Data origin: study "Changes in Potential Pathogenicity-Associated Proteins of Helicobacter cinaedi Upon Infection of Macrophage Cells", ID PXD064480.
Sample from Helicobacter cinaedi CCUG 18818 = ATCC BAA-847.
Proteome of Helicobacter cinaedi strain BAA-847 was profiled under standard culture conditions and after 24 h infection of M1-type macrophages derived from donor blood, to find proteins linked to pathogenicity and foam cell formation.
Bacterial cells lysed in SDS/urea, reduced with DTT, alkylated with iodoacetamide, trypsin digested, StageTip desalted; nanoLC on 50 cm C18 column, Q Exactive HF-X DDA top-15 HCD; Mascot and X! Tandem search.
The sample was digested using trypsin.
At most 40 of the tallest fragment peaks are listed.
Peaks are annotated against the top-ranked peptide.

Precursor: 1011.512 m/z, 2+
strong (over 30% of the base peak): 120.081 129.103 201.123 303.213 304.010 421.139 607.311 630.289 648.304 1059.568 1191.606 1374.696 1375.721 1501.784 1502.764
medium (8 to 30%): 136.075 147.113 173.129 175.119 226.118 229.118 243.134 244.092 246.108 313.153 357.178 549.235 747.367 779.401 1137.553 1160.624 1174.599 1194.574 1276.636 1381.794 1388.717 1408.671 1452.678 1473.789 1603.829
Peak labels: [(147.113, "y1"), (607.311, "y5"), (1059.568, "y9"), (1160.624, "y10"), (1473.789, "y13"), (421.139, "b4"), (549.235, "b5"), (648.304, "b6"), (747.367, "b7"), (129.103, "y1-H2O"), (630.289, "b6-H2O")]
Likeliest peptide: MSSDKVVDTPIIESIMEK [0.99]
Molecular formula: C86H148N20O31S2
Explained intensity: 33%
Bonds covered: 8 of 17
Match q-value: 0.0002
Measured neutral mass: 2021.009 Da
Residues whose order the peaks leave open: M1-D4, P10-E13, S14-E17